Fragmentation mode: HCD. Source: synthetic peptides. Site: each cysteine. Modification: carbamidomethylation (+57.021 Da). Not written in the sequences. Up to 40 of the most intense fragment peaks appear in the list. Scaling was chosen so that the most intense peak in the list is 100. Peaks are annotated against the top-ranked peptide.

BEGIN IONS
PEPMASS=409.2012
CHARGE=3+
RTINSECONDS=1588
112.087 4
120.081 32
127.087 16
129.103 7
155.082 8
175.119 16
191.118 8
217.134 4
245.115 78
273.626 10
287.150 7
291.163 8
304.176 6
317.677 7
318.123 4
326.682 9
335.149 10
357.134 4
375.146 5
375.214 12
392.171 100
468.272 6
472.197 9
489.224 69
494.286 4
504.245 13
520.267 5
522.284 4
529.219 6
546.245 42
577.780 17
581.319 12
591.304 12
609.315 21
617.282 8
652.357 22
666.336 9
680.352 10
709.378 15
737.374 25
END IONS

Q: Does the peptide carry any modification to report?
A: None.

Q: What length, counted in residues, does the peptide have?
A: Length: 11 residues.

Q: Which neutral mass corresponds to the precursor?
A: In daltons, 1224.582, from (m/z − 1.00728) × 3.

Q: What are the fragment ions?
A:
* 175.119 = y1 +R
* 335.149 = y2 +C
* 392.171 = y3 +G
* 489.224 = y4 +P
* 245.115 = y4++
* 546.245 = y5 +G
* 273.626 = y5++
* 617.282 = y6 +A
* 504.245 = y9++ +RFS
* 577.780 = y10++ +F
* 375.214 = b3 +AFR
* 522.284 = b4 +F
* 609.315 = b5 +S
* 680.352 = b6 +A
* 737.374 = b7 +G
* 318.123 = y2-NH3
* 375.146 = y3-NH3
* 472.197 = y4-NH3
* 529.219 = y5-NH3
* 591.304 = b5-H2O
* 191.118 = a2
* 494.286 = a4
* 581.319 = a5
* 652.357 = a6
* 709.378 = a7
* 127.087 = internal GP-CO
* 155.082 = internal GP
* 304.176 = internal FR
* 112.087 = R-NH3 immonium
* 120.081 = F immonium

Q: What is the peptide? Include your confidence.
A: AFRFSAGPGCR (prob. 0.99)

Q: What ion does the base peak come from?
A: Identity of m/z 392.171: y3 - the last 3 residues (GCR), charge 1+.

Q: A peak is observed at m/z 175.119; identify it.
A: m/z 175.119 = y1; the last residue (R), charge 1+.

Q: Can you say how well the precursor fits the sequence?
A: The expected m/z is 409.2013, making the error -0.4 ppm.